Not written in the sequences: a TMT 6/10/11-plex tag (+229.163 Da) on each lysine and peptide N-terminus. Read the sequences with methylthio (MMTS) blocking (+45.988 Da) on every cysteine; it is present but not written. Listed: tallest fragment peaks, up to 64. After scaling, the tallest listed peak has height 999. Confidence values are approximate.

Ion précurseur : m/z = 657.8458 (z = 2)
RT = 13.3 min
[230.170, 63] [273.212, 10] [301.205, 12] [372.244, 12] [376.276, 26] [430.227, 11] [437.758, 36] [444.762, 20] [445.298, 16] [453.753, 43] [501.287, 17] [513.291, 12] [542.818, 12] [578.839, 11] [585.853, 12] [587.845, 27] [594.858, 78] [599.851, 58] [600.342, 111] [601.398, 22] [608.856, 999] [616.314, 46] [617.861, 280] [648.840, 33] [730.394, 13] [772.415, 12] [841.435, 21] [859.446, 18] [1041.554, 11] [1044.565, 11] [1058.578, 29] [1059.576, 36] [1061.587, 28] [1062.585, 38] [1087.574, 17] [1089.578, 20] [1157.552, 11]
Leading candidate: AAEDRS(+79.97)K
Confidence in the match: confident, 99%
Mods: phosphorylation on S6
Calculated monoisotopic mass: 1313.6746 Da
Precursor mass error: +1.8 ppm
Matched intensity: 58%
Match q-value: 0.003
Species: Mus musculus
Precursor neutral mass: 1313.677 Da
Ion assignments:
[230.170, 63] [cleaved tag] [273.212, 10] [a(1)] [301.205, 12] [b(1)] [372.244, 12] [b(2)] [376.276, 26] [y(1)] [430.227, 11] [n/a] [437.758, 36] [n/a] [444.762, 20] [n/a] [445.298, 16] [y(2)-H3PO4] [453.753, 43] [n/a] [501.287, 17] [b(3)] [513.291, 12] [n/a] [542.818, 12] [n/a] [578.839, 11] [n/a] [585.853, 12] [n/a] [587.845, 27] [n/a] [594.858, 78] [n/a] [599.851, 58] [n/a] [600.342, 111] [n/a] [601.398, 22] [y(3)-H3PO4] [608.856, 999] [p-H3PO4++] [616.314, 46] [b(4)] [617.861, 280] [n/a] [648.840, 33] [p-H2O++] [730.394, 13] [n/a] [772.415, 12] [b(5)] [841.435, 21] [b(6)-H3PO4] [859.446, 18] [n/a] [1041.554, 11] [n/a] [1044.565, 11] [n/a] [1058.578, 29] [n/a] [1059.576, 36] [n/a] [1061.587, 28] [n/a] [1062.585, 38] [n/a] [1087.574, 17] [n/a] [1089.578, 20] [n/a] [1157.552, 11] [n/a]

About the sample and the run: Sampled organism(s): Mus musculus. Experimental condition: strain: C57BL/6J; material: quadriceps muscle; extract: TiO2 phosphopeptide enrichment (acetyl-lysine flow-through); sex: male; mixed groups: young, aged, aged + Corylin, pooled reference. Proteins were subjected to digestion with trypsin. Instrument | Orbitrap Fusion Lumos.